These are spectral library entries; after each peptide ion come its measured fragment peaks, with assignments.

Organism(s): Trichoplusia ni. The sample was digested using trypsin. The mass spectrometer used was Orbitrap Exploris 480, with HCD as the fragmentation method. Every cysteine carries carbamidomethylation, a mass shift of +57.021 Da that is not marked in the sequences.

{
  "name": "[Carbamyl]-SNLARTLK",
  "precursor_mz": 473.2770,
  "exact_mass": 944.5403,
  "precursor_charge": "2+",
  "mz": [120.081, 129.102, 130.086, 131.045, 136.076, 147.113, 173.129, 184.071, 187.144, 200.139, 202.082, 227.077, 245.088, 245.993, 246.991, 260.197, 299.139, 310.176, 325.149, 351.237, 358.172, 408.260, 443.263, 451.773, 460.288, 464.766, 470.275, 517.347, 570.370, 571.361, 588.383, 604.297, 669.336, 686.355, 701.467, 771.448, 798.486, 799.438, 815.516, 826.482],
  "rel": [253, 536, 571, 191, 224, 776, 97, 217, 122, 79, 197, 358, 167, 97, 130, 109, 250, 134, 85, 182, 80, 141, 110, 427, 106, 211, 84, 154, 75, 79, 999, 74, 80, 251, 511, 173, 125, 217, 178, 107],
  "assignment": ["", "y1-H2O", "y1-NH3", "b1", "", "y1", "", "", "", "", "", "b2-H2O", "b2", "", "", "y2", "", "", "", "y6^2", "b3", "y7^2", "", "", "", "p-NH3^2", "", "y4", "y5-H2O", "y5-NH3", "y5", "", "b6-NH3", "b6", "y6", "a7", "y7-NH3", "b7", "y7", ""]
}
Estimated confidence: 0.90

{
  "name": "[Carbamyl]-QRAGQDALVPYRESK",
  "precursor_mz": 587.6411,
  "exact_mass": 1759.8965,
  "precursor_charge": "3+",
  "mz": [129.102, 130.086, 147.113, 172.071, 234.144, 284.135, 341.648, 350.162, 381.200, 382.183, 385.680, 390.205, 417.223, 439.204, 439.740, 456.231, 519.288, 528.252, 546.267, 584.290, 633.298, 651.310, 682.289, 682.353, 699.317, 727.350, 750.384, 753.325, 761.394, 762.381, 770.354, 779.405, 840.432, 855.442, 866.413, 878.472, 883.437, 954.512, 982.506, 991.556],
  "rel": [32, 18, 23, 25, 40, 15, 55, 72, 26, 20, 62, 243, 20, 14, 39, 18, 18, 19, 24, 20, 18, 136, 22, 52, 350, 16, 37, 24, 32, 61, 492, 999, 25, 107, 36, 156, 424, 49, 64, 53],
  "assignment": ["y1-H2O", "y1-NH3", "y1", "b1", "y2", "b5-NH3^2", "b6-NH3^2", "b6^2", "b3-H2O", "b3-NH3", "b7^2", "y6^2", "int. PYR", "b4-NH3", "y7^2", "b4", "y4", "", "int. PYRE", "b5", "int. PYRES", "", "b6-NH3", "y5", "b6", "", "", "b7-NH3", "y6-H2O", "y6-NH3", "b7", "y6", "", "a8", "b8-NH3", "y7", "b8", "a9", "b9", "y8"]
}
Estimated confidence: 0.90